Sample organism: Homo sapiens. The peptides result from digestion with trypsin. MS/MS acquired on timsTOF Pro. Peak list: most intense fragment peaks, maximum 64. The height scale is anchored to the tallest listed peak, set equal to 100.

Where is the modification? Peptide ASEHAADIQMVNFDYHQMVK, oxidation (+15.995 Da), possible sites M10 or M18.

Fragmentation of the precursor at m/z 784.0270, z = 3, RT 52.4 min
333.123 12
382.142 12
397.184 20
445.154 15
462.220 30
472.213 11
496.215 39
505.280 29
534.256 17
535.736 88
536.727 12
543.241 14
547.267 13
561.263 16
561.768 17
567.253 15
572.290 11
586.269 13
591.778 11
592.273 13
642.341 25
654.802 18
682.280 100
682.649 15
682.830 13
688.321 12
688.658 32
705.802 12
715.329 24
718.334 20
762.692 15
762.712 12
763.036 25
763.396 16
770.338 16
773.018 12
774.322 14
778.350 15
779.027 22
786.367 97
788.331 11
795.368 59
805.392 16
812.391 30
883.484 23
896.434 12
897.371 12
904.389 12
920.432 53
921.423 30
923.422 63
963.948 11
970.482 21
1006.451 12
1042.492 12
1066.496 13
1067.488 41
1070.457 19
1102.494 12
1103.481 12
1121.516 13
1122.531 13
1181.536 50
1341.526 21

The observation of b10++ at 535.736, y7 at 920.432 and y9 at 1181.536 is consistent with M10 and inconsistent with M18. The location is M10: ASEHAADIQM[+15.9949]VNFDYHQMVK.

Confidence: 0.99
Annotated peaks:
| m/z | ion |
|---|---|
| 462.220 | b9++ |
| 496.215 | b5 |
| 505.280 | y4 |
| 534.256 | y8++ |
| 535.736 | b10++ |
| 567.253 | b6 |
| 642.341 | y5 |
| 682.280 | b7 |
| 688.321 | y17+++ |
| 705.802 | y11-NH3++ |
| 762.692 | parent-CH4SO+++ |
| 778.350 | y12++ |
| 795.368 | b8 |
| 805.392 | y6 |
| 920.432 | y7 |
| 923.422 | b9 |
| 1067.488 | y8 |
| 1070.457 | b10 |
| 1102.494 | b19++ |
| 1181.536 | y9 |